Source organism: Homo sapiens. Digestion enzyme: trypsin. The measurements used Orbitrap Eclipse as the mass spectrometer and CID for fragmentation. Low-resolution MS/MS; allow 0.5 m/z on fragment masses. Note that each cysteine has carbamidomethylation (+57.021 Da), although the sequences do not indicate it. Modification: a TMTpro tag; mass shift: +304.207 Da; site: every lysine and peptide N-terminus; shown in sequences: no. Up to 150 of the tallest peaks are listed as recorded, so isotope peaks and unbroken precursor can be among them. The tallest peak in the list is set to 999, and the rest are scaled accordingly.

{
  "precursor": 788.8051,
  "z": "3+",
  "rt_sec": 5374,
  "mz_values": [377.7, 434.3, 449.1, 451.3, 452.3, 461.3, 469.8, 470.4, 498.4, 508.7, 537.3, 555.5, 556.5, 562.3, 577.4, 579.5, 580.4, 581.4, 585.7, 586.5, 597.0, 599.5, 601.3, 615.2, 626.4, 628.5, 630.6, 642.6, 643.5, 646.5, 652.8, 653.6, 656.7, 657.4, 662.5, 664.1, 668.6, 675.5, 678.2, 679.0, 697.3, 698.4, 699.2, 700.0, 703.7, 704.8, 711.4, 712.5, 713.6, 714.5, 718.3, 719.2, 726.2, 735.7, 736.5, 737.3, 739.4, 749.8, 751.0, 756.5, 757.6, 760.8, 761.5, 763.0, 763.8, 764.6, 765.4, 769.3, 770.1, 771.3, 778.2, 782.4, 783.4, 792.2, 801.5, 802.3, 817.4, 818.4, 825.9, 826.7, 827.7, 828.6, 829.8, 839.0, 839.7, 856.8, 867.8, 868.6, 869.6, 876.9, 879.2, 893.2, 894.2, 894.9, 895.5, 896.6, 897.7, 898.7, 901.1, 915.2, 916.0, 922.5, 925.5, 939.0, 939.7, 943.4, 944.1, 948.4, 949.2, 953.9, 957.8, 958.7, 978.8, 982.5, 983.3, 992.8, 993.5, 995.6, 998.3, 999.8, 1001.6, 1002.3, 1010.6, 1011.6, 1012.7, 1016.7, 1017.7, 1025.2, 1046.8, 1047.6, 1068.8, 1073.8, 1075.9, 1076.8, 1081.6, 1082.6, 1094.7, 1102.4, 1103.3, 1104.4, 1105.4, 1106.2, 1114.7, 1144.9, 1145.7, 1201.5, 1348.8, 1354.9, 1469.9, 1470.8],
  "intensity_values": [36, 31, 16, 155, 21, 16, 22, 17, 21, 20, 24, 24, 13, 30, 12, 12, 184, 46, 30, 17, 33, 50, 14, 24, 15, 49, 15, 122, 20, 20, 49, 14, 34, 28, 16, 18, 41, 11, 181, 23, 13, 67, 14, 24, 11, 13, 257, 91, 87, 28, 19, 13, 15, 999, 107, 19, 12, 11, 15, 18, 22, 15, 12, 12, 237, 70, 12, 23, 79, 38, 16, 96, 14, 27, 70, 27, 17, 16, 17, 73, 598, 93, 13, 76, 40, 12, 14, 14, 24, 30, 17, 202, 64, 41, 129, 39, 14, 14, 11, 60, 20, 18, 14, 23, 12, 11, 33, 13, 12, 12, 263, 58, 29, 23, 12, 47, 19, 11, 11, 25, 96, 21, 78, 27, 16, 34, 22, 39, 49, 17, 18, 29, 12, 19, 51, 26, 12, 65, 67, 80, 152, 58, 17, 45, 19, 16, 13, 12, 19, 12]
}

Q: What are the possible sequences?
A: RPVVLFGPIADIAMEK
Estimated confidence: high

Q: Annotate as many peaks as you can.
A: y1-NH3+ = 434.3; y1+ = 451.3; y1+ M+1 = 452.3; y2-H2O+ = 562.3; y2+ = 580.4; y2+ M+1 = 581.4; b9++ = 642.6; y9++ = 646.5; b3+ = 657.4; b10++ = 678.2; y3+ = 711.4; y3+ M+1 = 712.5; b11++ = 735.7; y4+ = 782.4; y4+ M+1 = 783.4; b13++ = 827.7; b5+ = 869.6; b14++ = 893.2; y5+ = 895.5; y5+ M+1 = 896.6; b15++ = 957.8; y6+ = 1010.6; y6+ M+1 = 1011.6; b6+ = 1016.7; b6+ M+1 = 1017.7; b7+ = 1073.8; y7+ = 1081.6; y7+ M+1 = 1082.6